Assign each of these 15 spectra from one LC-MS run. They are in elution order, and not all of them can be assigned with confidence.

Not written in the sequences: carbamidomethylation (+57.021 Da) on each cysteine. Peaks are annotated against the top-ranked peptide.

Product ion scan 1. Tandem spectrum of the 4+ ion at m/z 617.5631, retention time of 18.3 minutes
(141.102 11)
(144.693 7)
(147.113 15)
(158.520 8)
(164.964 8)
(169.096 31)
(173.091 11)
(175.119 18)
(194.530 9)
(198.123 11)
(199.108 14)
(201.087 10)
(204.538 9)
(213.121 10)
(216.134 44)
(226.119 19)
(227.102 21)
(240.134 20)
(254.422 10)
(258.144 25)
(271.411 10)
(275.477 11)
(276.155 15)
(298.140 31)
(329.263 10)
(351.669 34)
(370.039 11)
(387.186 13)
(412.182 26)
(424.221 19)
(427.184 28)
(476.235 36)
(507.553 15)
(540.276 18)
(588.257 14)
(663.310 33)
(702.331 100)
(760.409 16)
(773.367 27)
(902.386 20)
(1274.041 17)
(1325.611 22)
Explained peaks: {"y(1)": 147.113, "y(2)": 276.155, "y(4)": 476.235, "y(6)": 702.331, "y(6)++": 351.669, "y(7)": 773.367, "y(7)++": 387.186, "y(13)": 1325.611, "y(13)++": 663.310, "y(2)-H2O": 258.144, "internal PAA": 240.134, "internal EAP": 298.140, "internal PAAGD": 412.182, "internal PPSAA": 424.221, "internal EAPE": 427.184, "internal PAAGDK": 540.276}
Best match: ASKPAAGDKTSKPPSAAEAPEAEEK (confidence 90%)

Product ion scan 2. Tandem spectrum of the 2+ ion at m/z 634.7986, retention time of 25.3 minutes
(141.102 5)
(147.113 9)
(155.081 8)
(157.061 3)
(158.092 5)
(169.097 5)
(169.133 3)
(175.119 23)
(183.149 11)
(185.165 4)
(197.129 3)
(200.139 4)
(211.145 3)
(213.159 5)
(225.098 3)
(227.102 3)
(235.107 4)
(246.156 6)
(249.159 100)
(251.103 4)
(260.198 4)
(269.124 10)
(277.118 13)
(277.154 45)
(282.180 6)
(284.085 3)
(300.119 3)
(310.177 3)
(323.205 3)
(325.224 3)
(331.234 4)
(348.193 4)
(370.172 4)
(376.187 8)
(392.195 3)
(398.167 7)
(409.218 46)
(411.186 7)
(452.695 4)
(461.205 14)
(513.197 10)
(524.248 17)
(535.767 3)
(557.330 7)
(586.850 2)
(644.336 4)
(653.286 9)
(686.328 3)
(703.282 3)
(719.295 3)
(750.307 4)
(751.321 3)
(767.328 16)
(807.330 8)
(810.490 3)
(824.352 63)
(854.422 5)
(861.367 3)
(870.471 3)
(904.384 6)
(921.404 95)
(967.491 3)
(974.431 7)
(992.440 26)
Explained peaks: {"y(1)": 175.119, "y(2)": 246.156, "y(3)": 409.218, "y(4)": 524.248, "y(5)": 653.286, "y(6)": 767.328, "y(7)": 824.352, "y(8)": 921.404, "y(8)++": 461.205, "y(9)": 992.440, "b(2)": 277.154, "b(3)": 348.193, "y(1)-NH3": 158.092, "y(3)-NH3": 392.195, "y(6)-NH3": 750.307, "y(7)-NH3": 807.330, "y(8)-NH3": 904.384, "y(8)-NH3++": 452.695, "y(9)-H2O": 974.431, "a(2)": 249.159, "internal AP-CO": 141.102, "internal PG": 155.081, "internal AP": 169.097, "internal YA": 235.107, "internal PGN": 269.124, "internal LAP": 282.180, "internal PGNE": 398.167, "internal PGNED": 513.197}
Best match: YLAPGNEDYAR (confidence 99%)

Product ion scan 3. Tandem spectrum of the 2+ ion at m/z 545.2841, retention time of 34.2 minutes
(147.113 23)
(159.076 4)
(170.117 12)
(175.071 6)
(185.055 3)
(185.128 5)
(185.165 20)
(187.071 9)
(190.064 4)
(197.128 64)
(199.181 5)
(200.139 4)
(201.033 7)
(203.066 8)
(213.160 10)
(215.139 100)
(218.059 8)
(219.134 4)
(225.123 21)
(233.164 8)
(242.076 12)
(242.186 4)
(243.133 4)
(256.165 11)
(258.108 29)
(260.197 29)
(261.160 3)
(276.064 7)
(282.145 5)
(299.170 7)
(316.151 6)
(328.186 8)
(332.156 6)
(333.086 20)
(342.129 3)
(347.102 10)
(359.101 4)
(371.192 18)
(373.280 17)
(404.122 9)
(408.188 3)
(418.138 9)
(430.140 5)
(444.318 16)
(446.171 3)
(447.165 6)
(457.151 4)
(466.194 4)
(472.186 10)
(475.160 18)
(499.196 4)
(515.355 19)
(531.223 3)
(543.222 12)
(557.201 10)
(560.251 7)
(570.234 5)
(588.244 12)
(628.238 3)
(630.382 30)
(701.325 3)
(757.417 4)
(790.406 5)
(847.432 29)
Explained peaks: {"y(1)": 147.113, "y(2)": 260.197, "y(3)": 373.280, "y(4)": 444.318, "y(5)": 515.355, "y(6)": 630.382, "y(7)": 790.406, "y(8)": 847.432, "b(2)": 243.133, "y(2)-H2O": 242.186, "b(2)-H2O": 225.123, "b(3)-H2O": 282.145, "b(5)-H2O": 557.201, "b(6)-H2O": 628.238, "a(2)": 215.139, "internal DA-CO": 159.076, "internal AL": 185.128, "internal DA": 187.071, "internal GC-CO": 190.064, "internal GC": 218.059, "internal AAL": 256.165, "internal DAA": 258.108, "internal CD": 276.064, "internal GCD": 333.086, "internal CDA": 347.102, "internal DAAL": 371.192, "internal GCDA": 404.122, "internal CDAA": 418.138, "internal IGCD": 446.171}
Best match: EIGCDAALLK (confidence 99%)

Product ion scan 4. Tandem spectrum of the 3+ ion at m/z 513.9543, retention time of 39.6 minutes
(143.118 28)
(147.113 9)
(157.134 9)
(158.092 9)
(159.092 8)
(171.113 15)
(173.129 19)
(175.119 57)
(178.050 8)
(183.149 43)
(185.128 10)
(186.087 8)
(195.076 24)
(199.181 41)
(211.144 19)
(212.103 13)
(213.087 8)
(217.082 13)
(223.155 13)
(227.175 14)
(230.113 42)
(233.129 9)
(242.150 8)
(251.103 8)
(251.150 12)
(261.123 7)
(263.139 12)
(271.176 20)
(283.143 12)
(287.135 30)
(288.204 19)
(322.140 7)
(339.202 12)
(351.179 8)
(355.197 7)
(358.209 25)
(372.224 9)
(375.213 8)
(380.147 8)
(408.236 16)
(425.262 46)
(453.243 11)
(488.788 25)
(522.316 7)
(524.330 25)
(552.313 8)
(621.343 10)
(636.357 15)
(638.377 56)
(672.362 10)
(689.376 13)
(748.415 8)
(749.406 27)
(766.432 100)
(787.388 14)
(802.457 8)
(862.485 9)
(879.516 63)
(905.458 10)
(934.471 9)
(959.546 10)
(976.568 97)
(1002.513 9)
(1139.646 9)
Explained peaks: {"y(1)": 175.119, "b(2)": 185.128, "b(7)": 638.377, "b(10)": 879.516, "y(1)-NH3": 158.092, "y(6)-NH3++": 287.135, "a(2)": 157.134}
Best match: ALSAVVPALGASGEAAR (confidence 40%)

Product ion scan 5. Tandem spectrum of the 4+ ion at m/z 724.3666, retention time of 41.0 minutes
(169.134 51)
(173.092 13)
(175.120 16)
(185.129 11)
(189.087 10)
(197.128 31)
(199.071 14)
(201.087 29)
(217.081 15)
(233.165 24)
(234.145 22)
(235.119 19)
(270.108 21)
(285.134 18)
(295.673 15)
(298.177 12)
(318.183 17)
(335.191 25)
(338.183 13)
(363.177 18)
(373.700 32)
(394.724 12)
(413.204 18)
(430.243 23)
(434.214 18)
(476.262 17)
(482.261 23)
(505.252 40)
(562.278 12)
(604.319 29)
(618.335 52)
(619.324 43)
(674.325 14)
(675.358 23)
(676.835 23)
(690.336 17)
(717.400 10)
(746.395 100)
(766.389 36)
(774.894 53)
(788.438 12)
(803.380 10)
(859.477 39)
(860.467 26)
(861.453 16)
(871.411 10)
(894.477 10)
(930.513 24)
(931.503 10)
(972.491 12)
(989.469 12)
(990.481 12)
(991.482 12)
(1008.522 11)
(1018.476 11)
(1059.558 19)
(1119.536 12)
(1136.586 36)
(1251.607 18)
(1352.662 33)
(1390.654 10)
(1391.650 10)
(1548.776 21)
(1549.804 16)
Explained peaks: {"y(2)": 234.145, "y(3)": 335.191, "y(4)": 482.261, "y(5)": 619.324, "y(6)": 766.389, "y(7)": 894.477, "y(8)": 1008.522, "y(10)": 1136.586, "y(11)": 1251.607, "y(12)": 1352.662, "y(12)++": 676.835, "y(14)": 1548.776, "y(14)++": 774.894, "y(19)++": 1018.476, "b(5)": 434.214, "b(6)": 505.252, "b(7)": 618.335, "b(8)": 746.395, "b(8)++": 373.700, "b(9)": 859.477, "b(9)++": 430.243, "b(10)": 930.513, "b(11)": 1059.558, "internal PV-CO": 169.134, "internal AE-CO": 173.092, "internal AI": 185.129, "internal TS": 189.087, "internal PV": 197.128, "internal SE-H2O": 199.071, "internal AE": 201.087, "internal SE": 217.081, "internal PH": 235.119, "internal FH": 285.134, "internal PVT": 298.177, "internal APHG": 363.177, "internal SEPV": 413.204, "internal PHGAI": 476.262, "internal PHGAIQ": 604.319}
Best match: AAPHGAIQLAEASEPVTDGANKFHFTSK (confidence 99%)

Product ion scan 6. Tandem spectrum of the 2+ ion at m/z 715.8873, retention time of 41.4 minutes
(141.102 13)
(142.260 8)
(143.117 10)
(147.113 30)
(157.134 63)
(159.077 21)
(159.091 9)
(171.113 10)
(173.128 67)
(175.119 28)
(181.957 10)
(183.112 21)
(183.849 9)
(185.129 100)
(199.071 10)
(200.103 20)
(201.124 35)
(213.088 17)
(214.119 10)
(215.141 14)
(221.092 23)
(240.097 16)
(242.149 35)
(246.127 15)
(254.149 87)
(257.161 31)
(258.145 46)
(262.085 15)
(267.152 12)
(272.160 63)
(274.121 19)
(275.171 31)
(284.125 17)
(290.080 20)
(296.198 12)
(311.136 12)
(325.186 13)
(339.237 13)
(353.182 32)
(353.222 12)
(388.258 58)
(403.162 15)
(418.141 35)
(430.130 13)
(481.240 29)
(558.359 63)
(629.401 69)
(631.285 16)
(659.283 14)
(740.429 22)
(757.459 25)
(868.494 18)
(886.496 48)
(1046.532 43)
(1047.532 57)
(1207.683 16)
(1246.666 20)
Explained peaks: {"y(1)": 147.113, "y(2)": 275.171, "y(3)": 388.258, "y(5)": 558.359, "y(6)": 629.401, "y(7)": 757.459, "y(8)": 886.496, "y(9)": 1046.532, "y(11)": 1246.666, "b(2)": 185.129, "b(3)": 272.160, "y(2)-H2O": 257.161, "y(2)-NH3": 258.145, "y(7)-NH3": 740.429, "y(8)-H2O": 868.494, "b(3)-H2O": 254.149, "a(2)": 157.134, "internal GL-CO": 143.117, "internal AS": 159.077, "internal GL": 171.113, "internal SL-CO": 173.128, "internal SL-H2O": 183.112, "internal QA": 200.103, "internal SL": 201.124, "internal LQ": 242.149, "internal LC-CO": 246.127, "internal CE-CO": 262.085, "internal LC": 274.121, "internal CE": 290.080, "internal LCE": 403.162, "internal CEQ": 418.141}
Best match: IASLCEQAGLLQK (confidence 99%)

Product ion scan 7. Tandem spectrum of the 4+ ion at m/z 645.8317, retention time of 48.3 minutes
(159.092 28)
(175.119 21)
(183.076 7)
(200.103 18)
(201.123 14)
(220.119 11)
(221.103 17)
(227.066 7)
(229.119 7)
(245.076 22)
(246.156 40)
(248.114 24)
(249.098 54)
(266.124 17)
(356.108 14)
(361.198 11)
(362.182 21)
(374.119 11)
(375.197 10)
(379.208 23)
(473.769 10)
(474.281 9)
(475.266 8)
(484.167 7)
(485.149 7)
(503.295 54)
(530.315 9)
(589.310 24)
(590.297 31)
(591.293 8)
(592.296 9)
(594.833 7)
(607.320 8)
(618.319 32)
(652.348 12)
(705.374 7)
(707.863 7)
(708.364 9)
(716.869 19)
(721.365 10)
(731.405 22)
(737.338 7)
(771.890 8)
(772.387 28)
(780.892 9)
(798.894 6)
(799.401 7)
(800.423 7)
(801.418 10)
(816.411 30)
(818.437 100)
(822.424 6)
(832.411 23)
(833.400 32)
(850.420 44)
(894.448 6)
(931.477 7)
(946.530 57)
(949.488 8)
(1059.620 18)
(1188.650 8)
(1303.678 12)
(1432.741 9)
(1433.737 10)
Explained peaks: {"y(1)": 175.119, "y(2)": 246.156, "y(3)": 375.197, "y(4)": 503.295, "y(5)": 618.319, "y(6)": 731.405, "y(7)": 818.437, "y(8)": 946.530, "y(8)++": 473.769, "y(9)": 1059.620, "y(9)++": 530.315, "y(10)": 1188.650, "y(10)++": 594.833, "y(11)": 1303.678, "y(11)++": 652.348, "y(12)": 1432.741, "y(12)++": 716.869, "y(13)++": 780.892, "y(14)++": 816.411, "y(16)++": 894.448, "b(2)": 266.124, "b(3)": 379.208, "b(5)": 607.320, "b(7)": 850.420, "b(8)": 949.488, "y(7)-H2O": 800.423, "y(7)-NH3": 801.418, "y(12)-H2O++": 707.863, "y(13)-H2O++": 771.890, "b(2)-H2O": 248.114, "b(2)-NH3": 249.098, "b(3)-H2O": 361.198, "b(3)-NH3": 362.182, "b(4)-H2O": 474.281, "b(4)-NH3": 475.266, "b(5)-H2O": 589.310, "b(5)-NH3": 590.297, "b(7)-H2O": 832.411, "b(7)-NH3": 833.400, "b(8)-H2O": 931.477, "a(7)": 822.424, "internal AQ": 200.103, "internal SI": 201.123, "internal ED-H2O": 227.066, "internal LD": 229.119, "internal ED": 245.076, "internal EDE-H2O": 356.108, "internal EDE": 374.119, "immonium W": 159.092, "y(12)-H2O++ isotope": 708.364, "y(12) isotope": 1433.737}
Best match: QHILDWGVAQEDELKSIDKEAR (confidence 99%)

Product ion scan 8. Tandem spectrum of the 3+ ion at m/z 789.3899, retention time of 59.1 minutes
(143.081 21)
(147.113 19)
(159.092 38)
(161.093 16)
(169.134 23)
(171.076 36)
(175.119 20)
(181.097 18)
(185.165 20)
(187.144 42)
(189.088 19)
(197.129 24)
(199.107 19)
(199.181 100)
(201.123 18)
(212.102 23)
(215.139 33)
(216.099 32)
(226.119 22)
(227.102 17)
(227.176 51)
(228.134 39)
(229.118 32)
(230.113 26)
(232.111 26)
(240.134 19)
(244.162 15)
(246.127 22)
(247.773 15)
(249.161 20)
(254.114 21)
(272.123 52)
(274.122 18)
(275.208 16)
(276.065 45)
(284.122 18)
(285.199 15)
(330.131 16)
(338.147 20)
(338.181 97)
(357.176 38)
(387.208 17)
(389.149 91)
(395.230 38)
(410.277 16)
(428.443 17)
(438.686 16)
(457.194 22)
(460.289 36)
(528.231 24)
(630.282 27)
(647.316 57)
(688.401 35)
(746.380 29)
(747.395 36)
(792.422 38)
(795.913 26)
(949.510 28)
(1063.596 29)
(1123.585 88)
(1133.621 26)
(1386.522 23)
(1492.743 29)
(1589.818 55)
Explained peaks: {"y(1)": 147.113, "y(2)": 275.208, "y(4)": 460.289, "y(6)": 688.401, "y(8)": 949.510, "y(10)": 1133.621, "y(14)": 1589.818, "b(2)": 189.088, "b(2)-H2O": 171.076, "b(3)-H2O": 272.123, "a(2)": 161.093}
Best match: TSTIDCVPTEEALNFVEGQKK (confidence 90%)

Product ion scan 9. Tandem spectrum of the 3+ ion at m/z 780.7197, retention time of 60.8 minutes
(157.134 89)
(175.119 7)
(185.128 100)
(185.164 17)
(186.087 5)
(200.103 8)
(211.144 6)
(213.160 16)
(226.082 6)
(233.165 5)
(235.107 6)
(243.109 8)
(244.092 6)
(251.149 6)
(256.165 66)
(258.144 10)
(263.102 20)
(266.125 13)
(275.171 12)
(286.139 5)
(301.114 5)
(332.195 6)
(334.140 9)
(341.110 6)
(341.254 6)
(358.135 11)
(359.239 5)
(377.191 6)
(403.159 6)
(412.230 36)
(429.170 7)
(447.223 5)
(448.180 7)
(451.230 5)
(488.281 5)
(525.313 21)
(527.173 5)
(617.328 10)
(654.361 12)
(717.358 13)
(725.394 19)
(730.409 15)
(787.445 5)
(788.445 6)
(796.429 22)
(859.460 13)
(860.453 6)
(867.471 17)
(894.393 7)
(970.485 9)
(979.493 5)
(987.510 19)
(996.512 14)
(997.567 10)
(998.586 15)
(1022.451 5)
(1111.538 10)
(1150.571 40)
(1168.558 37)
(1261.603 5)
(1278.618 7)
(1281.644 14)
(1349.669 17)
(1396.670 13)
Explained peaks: {"y(2)": 275.171, "y(3)": 412.230, "y(4)": 525.313, "y(5)": 654.361, "y(6)": 725.394, "y(7)": 796.429, "y(8)": 867.471, "y(9)": 996.512, "y(10)": 1111.538, "y(11)": 1168.558, "y(12)": 1281.644, "y(13)": 1396.670, "b(2)": 185.128, "b(3)": 256.165, "y(2)-NH3": 258.144, "y(9)-NH3": 979.493, "a(2)": 157.134, "internal AN": 186.087, "internal FD-CO": 235.107, "internal NQ": 243.109, "internal QD": 244.092, "internal LH": 251.149, "internal FD": 263.102, "internal HQ": 266.125, "internal DLG": 286.139, "internal DAN": 301.114, "internal AIF": 332.195, "internal FDA": 334.140, "internal NQD": 358.135, "internal DANQ": 429.170, "internal AIFD": 447.223, "internal FDAN": 448.180, "internal AELH": 451.230}
Best match: AIAIFDANQDLGDEAAAELHQK (confidence 99%)

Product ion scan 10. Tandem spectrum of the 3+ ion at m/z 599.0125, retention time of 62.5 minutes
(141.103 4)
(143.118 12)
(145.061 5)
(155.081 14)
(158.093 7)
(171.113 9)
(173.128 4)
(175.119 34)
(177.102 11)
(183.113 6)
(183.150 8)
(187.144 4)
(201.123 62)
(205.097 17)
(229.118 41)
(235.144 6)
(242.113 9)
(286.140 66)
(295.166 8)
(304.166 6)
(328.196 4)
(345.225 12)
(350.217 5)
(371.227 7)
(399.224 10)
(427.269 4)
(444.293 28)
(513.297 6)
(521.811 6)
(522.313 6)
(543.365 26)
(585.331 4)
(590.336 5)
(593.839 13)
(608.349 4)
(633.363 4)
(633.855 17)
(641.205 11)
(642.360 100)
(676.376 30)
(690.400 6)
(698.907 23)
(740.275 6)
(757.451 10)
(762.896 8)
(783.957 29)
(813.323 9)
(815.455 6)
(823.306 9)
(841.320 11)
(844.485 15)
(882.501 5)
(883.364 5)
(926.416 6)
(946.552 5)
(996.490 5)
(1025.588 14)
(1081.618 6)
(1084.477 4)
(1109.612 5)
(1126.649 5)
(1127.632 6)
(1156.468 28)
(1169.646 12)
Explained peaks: {"y(1)": 175.119, "y(6)": 676.376, "y(9)++": 521.811, "y(11)++": 593.839, "y(12)++": 642.360, "y(13)++": 698.907, "y(15)++": 783.957, "b(2)": 229.118, "b(3)": 286.140, "b(4)": 399.224, "y(1)-NH3": 158.093, "y(7)-NH3": 815.455, "y(9)-NH3": 1025.588, "y(9)-NH3++": 513.297, "y(11)-NH3": 1169.646, "y(11)-NH3++": 585.331, "y(12)-H2O++": 633.363, "y(12)-NH3++": 633.855, "y(13)-NH3++": 690.400, "a(2)": 201.123, "a(4)": 371.227, "internal LG-CO": 143.118, "internal GS": 145.061, "internal PG": 155.081, "internal LG": 171.113, "internal PGS": 242.113, "internal PGSPIR": 608.349, "y(9)++ isotope": 522.313}
Best match: DLGLLPGSPIRPGLAYR (confidence 99%)

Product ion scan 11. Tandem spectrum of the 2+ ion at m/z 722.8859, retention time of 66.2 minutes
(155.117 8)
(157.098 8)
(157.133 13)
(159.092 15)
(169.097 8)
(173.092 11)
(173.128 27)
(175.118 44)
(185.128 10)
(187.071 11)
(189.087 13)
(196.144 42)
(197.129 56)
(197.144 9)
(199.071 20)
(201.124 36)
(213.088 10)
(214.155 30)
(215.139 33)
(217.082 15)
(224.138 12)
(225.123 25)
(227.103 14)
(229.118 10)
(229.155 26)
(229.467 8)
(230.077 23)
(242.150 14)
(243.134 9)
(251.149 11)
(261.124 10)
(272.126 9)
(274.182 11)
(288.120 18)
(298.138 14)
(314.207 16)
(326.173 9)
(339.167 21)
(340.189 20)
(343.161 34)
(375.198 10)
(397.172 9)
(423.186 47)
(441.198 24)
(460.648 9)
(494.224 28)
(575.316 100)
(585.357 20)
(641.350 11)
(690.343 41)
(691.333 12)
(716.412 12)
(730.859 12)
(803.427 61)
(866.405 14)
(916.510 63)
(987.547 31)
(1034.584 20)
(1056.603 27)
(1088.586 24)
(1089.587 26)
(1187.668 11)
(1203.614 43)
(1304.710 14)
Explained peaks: {"y(1)": 175.118, "y(3)": 375.198, "y(5)": 575.316, "y(6)": 690.343, "y(7)": 803.427, "y(8)": 916.510, "y(9)": 987.547, "y(10)": 1088.586, "y(11)": 1203.614, "b(2)": 242.150, "b(2)-H2O": 224.138, "b(2)-NH3": 225.123, "b(3)-H2O": 339.167, "b(4)-NH3": 441.198, "a(2)": 214.155, "internal DTA": 288.120, "y(10) isotope": 1089.587}
Best match: QLDTALLDSLAER (confidence 99%)

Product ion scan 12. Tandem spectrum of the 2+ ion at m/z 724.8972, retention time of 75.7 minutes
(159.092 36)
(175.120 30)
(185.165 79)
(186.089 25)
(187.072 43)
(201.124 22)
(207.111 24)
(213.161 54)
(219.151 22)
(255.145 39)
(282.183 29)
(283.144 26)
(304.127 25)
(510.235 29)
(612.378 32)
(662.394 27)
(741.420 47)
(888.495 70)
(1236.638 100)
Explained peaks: {"y(1)": 175.120, "y(5)": 612.378, "y(6)": 741.420, "y(7)": 888.495, "y(10)": 1236.638, "b(2)": 213.161, "y(2)-NH3": 255.145, "a(2)": 185.165, "internal AN": 186.089}
Best match: LVANYFENLLPR (confidence 90%)

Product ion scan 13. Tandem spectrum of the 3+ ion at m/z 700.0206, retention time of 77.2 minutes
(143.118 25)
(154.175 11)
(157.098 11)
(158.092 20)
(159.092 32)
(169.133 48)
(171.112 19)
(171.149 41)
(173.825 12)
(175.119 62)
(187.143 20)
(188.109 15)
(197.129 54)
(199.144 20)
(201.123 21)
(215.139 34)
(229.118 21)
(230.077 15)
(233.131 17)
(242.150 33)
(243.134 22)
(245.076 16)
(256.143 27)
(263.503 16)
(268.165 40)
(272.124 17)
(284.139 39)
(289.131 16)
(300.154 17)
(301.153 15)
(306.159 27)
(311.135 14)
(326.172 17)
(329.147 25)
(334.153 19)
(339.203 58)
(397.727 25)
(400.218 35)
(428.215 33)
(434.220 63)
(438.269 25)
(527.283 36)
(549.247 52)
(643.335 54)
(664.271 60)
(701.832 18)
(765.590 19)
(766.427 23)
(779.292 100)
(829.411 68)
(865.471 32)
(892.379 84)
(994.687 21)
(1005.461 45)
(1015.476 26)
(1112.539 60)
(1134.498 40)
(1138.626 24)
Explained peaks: {"y(1)": 175.119, "y(2)": 306.159, "y(3)": 434.220, "y(4)": 549.247, "y(5)": 664.271, "y(6)": 779.292, "y(7)": 892.379, "y(8)": 1005.461, "y(9)": 1134.498, "b(2)": 199.144, "b(5)": 428.215, "b(6)": 527.283, "b(10)": 865.471, "y(1)-NH3": 158.092, "y(2)-NH3": 289.131, "a(2)": 171.149, "a(5)": 400.218, "internal GDG": 230.077, "internal VAA": 242.150, "internal PVA": 268.165, "internal VGD": 272.124, "internal AVE": 300.154, "internal VGDG": 329.147, "internal PVAA": 339.203, "internal PVAAV": 438.269}
Best match: VVGDGVPVAAVEILDDDQMR (confidence 99%)

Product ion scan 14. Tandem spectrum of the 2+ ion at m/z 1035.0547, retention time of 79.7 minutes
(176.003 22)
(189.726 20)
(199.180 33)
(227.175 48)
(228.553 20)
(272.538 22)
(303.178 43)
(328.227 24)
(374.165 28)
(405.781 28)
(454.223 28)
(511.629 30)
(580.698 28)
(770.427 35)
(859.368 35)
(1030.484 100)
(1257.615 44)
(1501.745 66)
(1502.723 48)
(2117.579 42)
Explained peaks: {"y(3)": 303.178, "y(10)": 1030.484, "y(13)": 1257.615, "y(15)": 1501.745, "b(2)": 227.175, "a(2)": 199.180}
Best match: IIIIDPFGGIPSSNQVDGAR (confidence 90%)

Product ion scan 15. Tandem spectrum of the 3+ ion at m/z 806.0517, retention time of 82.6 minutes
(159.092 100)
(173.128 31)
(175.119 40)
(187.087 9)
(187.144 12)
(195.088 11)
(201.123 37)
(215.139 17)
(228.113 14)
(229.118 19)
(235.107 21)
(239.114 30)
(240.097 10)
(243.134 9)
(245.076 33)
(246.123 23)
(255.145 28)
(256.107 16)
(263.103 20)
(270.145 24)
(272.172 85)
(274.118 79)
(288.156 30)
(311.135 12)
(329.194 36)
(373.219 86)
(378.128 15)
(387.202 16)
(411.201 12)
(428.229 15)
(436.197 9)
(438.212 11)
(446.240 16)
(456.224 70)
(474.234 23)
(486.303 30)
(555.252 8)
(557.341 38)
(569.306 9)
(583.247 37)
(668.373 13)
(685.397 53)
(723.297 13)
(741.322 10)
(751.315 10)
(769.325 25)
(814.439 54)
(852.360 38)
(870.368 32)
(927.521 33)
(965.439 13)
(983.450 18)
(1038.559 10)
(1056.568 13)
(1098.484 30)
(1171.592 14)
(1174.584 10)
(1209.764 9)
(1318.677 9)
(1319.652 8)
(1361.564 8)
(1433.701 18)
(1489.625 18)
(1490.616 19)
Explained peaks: {"y(1)": 175.119, "y(2)": 272.172, "y(3)": 373.219, "y(4)": 486.303, "y(5)": 557.341, "y(6)": 685.397, "y(7)": 814.439, "y(8)": 927.521, "y(9)": 1056.568, "y(10)": 1171.592, "y(11)": 1318.677, "y(12)": 1433.701, "b(2)": 239.114, "b(6)": 583.247, "b(7)": 769.325, "b(8)": 870.368, "b(9)": 983.450, "b(10)": 1098.484, "b(13)": 1489.625, "y(2)-NH3": 255.145, "y(6)-NH3": 668.373, "y(9)-H2O": 1038.559, "b(5)-H2O": 436.197, "b(7)-H2O": 751.315, "b(8)-H2O": 852.360, "b(9)-H2O": 965.439, "a(6)": 555.252, "internal TI-CO": 187.144, "internal ID-CO": 201.123, "internal TI": 215.139, "internal ID": 229.118, "internal DF-CO": 235.107, "internal EL": 243.134, "internal DE": 245.076, "internal DF": 263.103, "internal DFD": 378.128, "immonium W": 159.092, "b(13) isotope": 1490.616}
Best match: THSAGEWTIDFDELEQAITPR (confidence 99%)

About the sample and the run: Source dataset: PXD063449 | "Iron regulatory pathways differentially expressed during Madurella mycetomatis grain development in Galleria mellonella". Sample species: Madurella mycetomatis. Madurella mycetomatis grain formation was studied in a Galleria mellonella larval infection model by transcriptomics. Sample details: strain: MM55; material: mycelia; treatment: iron limitation; time: 7 days; medium: iron-deplete yeast nitrogen base with glucose and glutamine, pH 6.5; extract: SDS lysate, FASP tryptic digest. Proteolytic enzyme: trypsin. Setup: Q Exactive, HCD.